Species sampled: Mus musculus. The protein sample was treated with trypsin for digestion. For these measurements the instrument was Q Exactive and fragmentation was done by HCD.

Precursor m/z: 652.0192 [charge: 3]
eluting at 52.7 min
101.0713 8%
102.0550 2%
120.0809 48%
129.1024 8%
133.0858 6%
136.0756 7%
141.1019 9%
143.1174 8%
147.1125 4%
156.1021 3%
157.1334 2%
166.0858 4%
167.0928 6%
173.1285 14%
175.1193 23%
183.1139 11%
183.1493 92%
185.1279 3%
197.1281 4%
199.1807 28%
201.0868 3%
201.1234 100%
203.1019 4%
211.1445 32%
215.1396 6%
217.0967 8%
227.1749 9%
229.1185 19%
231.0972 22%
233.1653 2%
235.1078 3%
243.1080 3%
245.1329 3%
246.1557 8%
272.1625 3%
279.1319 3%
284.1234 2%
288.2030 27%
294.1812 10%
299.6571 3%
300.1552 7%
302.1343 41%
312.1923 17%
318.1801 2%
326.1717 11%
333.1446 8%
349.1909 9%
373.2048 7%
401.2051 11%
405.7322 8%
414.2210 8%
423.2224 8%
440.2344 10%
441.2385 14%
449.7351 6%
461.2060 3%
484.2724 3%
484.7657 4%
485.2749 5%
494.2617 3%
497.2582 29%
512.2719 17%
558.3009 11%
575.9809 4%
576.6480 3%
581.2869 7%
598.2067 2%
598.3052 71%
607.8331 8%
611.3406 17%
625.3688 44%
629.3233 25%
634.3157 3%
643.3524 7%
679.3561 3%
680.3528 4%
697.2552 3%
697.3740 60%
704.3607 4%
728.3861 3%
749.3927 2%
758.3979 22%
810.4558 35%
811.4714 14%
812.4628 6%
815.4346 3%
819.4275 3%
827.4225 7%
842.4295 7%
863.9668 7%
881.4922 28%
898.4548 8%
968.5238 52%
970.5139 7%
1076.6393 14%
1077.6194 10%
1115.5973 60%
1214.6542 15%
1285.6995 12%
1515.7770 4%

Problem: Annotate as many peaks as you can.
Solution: y1 +R = 175.12, y2 +A = 246.16, y3 +H[Carbamidomethyl] = 440.23, y4 +G = 497.26, y5 +T = 598.31, y5²⁺ = 299.66, y6 +V = 697.37, y6²⁺ = 349.19, y7 +L = 810.46, y7²⁺ = 405.73, y8 +A = 881.49, y9 +S = 968.52, y9²⁺ = 484.77, y10 +F = 1115.60, y10²⁺ = 558.30, y11 +V = 1214.65, y11²⁺ = 607.83, y12 +A = 1285.70, y12²⁺ = 643.35, y14 +TE = 1515.78, y14²⁺ = 758.40, y16³⁺ +PI = 575.98, b2 +DL = 229.12, b3 +P = 326.17, y6-H2O = 679.36, y6-NH3 = 680.35, y14-H2O²⁺ = 749.39, a2 = 201.12, int. AL-CO = 157.13, int. LP-CO = 183.15, int. AL = 185.13, int. IT-H2O = 197.13, int. EA = 201.09, int. TE-CO = 203.10, int. LP = 211.14, int. IT = 215.14, int. FS-H2O = 217.10, int. TE = 231.10, int. FS = 235.11, int. SAL = 272.16, int. TEA-H2O = 284.12, int. PIT-H2O = 294.18, int. EAV = 300.16, int. TEA = 302.13, int. PIT = 312.19, int. AVF = 318.18, int. TEAV = 401.21, int. PITEA = 512.27, int. PITEAV = 611.34, Imm-E = 102.06, Imm-F = 120.08

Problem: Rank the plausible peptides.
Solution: DLPITEAVFSALVTGH[Carbamidomethyl]AR (confidence 0.90)